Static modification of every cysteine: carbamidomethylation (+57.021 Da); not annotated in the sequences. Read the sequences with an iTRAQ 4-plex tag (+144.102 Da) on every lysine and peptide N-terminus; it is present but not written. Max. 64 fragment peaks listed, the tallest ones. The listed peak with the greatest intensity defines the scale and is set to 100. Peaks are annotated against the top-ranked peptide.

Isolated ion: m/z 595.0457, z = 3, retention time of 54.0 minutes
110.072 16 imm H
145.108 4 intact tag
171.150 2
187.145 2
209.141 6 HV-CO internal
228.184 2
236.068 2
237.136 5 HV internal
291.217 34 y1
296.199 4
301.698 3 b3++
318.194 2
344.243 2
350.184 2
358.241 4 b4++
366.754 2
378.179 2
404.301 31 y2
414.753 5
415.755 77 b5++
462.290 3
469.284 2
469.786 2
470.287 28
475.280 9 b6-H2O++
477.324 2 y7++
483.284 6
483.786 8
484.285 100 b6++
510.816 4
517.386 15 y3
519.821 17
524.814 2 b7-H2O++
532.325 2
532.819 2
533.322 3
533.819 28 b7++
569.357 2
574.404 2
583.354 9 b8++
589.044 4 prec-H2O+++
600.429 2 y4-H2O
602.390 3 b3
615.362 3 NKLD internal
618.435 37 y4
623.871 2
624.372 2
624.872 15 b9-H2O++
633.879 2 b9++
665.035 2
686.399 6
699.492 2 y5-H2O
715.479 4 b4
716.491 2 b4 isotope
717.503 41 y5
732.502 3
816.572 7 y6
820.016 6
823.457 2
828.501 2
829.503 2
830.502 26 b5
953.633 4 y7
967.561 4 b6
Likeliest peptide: ANKLDHVVTIIK
Est. probability: 0.99
Elemental formula: C73[13C]9H143N20[15N]3O20
Error: +3.4 ppm
Bond coverage: 9 of 11
Source protein: Protein arginine N-methyltransferase 1 (PRMT1, Q99873)
Position in protein: 132-143
Taxon: Homo sapiens
Order not fixed by the main ion series: A1-K3

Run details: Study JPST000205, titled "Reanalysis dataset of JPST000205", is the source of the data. Organism: Homo sapiens. Experimental condition: strain: HCT116; material: cells; health: colorectal cancer; itraq mix: metastatic clone (116, 117) vs non-metastatic parent clone (114, 115). Protein cleavage by trypsin. What were the spectra measured on? LTQ Orbitrap Velos.